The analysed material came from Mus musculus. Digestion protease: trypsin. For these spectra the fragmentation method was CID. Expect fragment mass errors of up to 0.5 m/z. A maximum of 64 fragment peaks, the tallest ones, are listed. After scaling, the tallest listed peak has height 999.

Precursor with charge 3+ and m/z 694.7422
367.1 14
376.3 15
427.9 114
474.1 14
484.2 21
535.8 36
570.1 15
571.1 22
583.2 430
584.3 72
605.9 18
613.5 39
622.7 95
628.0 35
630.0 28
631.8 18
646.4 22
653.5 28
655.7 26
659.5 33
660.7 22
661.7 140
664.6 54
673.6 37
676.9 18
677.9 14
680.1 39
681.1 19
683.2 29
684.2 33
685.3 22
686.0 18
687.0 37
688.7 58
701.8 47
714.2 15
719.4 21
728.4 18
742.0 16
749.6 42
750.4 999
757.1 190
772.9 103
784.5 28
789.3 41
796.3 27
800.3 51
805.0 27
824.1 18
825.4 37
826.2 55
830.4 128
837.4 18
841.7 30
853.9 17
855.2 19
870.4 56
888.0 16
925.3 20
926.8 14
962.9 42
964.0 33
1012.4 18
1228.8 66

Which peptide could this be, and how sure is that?
(+229.16)-INIILSETDRDPLRVV [very high]

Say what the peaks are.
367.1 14 unknown
376.3 15 unknown
427.9 114 y7(2+)
474.1 14 unknown
484.2 21 unknown
535.8 36 y9(2+)
570.1 15 unknown
571.1 22 unknown
583.2 430 y5
584.3 72 y5 M+1
605.9 18 unknown
613.5 39 unknown
622.7 95 b14(3+)
628.0 35 unknown
630.0 28 unknown
631.8 18 unknown
646.4 22 unknown
653.5 28 unknown
655.7 26 unknown
659.5 33 unknown
660.7 22 unknown
661.7 140 unknown
664.6 54 unknown
673.6 37 unknown
676.9 18 unknown
677.9 14 unknown
680.1 39 unknown
681.1 19 unknown
683.2 29 unknown
684.2 33 unknown
685.3 22 unknown
686.0 18 unknown
687.0 37 unknown
688.7 58 unknown
701.8 47 unknown
714.2 15 unknown
719.4 21 unknown
728.4 18 unknown
742.0 16 unknown
749.6 42 unknown
750.4 999 b11(2+)
757.1 190 y13(2+)
772.9 103 unknown
784.5 28 unknown
789.3 41 unknown
796.3 27 unknown
800.3 51 unknown
805.0 27 unknown
824.1 18 unknown
825.4 37 unknown
826.2 55 unknown
830.4 128 unknown
837.4 18 unknown
841.7 30 unknown
853.9 17 unknown
855.2 19 unknown
870.4 56 y15(2+)
888.0 16 unknown
925.3 20 unknown
926.8 14 unknown
962.9 42 unknown
964.0 33 unknown
1012.4 18 unknown
1228.8 66 b9

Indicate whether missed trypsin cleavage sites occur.
Yes; the enzyme missed 2, after R10 and R14.

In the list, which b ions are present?
b9, b11 and b14.

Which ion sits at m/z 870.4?
The ion at m/z 870.4 is y15(2+), corresponding to the last 15 residues (NIILSETDRDPLRVV), charge 2+.